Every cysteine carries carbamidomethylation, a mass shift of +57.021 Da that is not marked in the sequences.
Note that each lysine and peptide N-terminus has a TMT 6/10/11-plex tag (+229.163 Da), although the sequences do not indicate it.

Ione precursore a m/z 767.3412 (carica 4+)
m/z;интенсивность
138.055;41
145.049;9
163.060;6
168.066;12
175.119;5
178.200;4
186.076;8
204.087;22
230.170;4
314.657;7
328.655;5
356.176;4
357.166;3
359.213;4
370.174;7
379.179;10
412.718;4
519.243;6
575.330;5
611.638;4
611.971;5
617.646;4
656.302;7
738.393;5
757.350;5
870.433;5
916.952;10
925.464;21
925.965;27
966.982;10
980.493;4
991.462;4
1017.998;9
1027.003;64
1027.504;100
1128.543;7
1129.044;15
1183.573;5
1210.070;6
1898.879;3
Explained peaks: 175.12 [y1 +R], 575.33 [y4 +TLW], 738.39 [y5 +Y], 980.49 [y7 +QN], 359.21 [b1 +E], 519.24 [b2 +C], 656.30 [b3 +H], 328.66 [b3++], 757.35 [b4 +T], 379.18 [b4++], 870.43 [b5 +I], 370.17 [b4-H2O++], 138.06 [oxonium HexNAc fragment], 168.07 [oxonium HexNAc-2H2O], 186.08 [oxonium HexNAc-H2O], 204.09 [oxonium HexNAc], 925.46 [Y0++], 1027.00 [Y1++], 1128.54 [Y2++], 230.17 [cleaved tag], 925.97 [Y0++ 13C], 1027.50 [Y1++ 13C], 1129.04 [Y2++ 13C]
Rank 1: ECHTIQN[Glycan:HexNAc2Hex5]YTLWR, very likely, 90%
Mods: an N-glycan of composition HexNAc2Hex5 on N7
Error: -0.5 ppm
Matched intensity: 80%
Backbone bonds with an ion: 8 of 11
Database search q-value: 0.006
Protein match: Cathepsin Z (Ctsz, Q9WUU7)
Species: Mus musculus

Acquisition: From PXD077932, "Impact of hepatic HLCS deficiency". This sample is of Mus musculus origin. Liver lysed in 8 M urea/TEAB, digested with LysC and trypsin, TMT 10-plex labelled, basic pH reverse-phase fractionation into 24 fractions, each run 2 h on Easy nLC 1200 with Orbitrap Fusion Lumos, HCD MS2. Sample conditions: run type: fraction series; material: liver; genotype: Hlcs floxed; time: 24 h fasted; tmt mix: eGFP-injected control and iCre-injected Hlcs liver knockout; fraction: 14. Proteolytic enzyme: trypsin. Instrument and fragmentation method: Orbitrap Fusion Lumos, HCD.